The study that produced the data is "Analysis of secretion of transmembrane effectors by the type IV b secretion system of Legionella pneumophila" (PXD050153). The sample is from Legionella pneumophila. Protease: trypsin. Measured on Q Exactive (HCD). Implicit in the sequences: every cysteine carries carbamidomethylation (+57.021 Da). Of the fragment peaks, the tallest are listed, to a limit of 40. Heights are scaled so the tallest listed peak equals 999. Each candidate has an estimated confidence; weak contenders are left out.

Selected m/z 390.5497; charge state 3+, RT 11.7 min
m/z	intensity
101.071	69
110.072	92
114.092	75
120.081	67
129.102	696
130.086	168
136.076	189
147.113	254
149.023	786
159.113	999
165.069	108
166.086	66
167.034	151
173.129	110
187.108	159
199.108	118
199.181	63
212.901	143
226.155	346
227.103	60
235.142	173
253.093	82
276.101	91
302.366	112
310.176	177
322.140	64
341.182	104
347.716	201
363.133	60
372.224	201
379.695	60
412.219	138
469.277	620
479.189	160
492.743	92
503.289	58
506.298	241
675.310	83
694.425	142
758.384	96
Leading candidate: M(+15.99)QSLPKPPQK
How sure: near certain, 99%
Calculated monoisotopic mass: 1168.6274 Da | Mass error: -0.1 ppm | Intensity explained: 37% | Bonds covered: 6 of 9 | Organism: Legionella pneumophila
Identified fragments: 129.10 [y1-H2O] | 469.28 [y4] | 147.11 [y1] | 347.72 [y6²⁺] | 372.22 [y3] | 235.14 [y4²⁺] | 130.09 [y1-NH3] | 694.43 [y6] | 412.22 [b4-CH4SO] | 276.10 [b2] | 101.07 [imm Q] | 363.13 [b3] | 503.29 [y9-NH3²⁺]